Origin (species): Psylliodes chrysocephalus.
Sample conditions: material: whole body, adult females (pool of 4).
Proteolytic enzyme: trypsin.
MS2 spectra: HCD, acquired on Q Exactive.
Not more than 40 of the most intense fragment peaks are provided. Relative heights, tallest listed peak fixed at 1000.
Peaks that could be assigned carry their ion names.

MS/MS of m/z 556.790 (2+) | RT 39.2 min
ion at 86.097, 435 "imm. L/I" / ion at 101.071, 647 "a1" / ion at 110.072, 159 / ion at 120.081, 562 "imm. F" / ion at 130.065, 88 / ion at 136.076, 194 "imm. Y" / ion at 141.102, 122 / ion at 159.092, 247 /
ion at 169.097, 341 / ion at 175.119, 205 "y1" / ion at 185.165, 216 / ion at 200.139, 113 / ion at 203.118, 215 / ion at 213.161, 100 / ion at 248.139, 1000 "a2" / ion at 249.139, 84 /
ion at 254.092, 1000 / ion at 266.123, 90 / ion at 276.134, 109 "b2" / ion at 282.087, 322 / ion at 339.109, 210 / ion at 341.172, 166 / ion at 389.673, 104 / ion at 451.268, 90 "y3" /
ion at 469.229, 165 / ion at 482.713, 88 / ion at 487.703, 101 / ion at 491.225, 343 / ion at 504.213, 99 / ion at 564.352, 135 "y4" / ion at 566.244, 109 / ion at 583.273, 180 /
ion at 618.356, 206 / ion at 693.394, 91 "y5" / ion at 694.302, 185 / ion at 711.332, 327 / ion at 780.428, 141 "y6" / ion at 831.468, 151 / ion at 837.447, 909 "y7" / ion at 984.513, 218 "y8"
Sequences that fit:
* [Carbamidomethyl]-AFGSEILYR, probability 80%
Observed mass: 1111.565 Da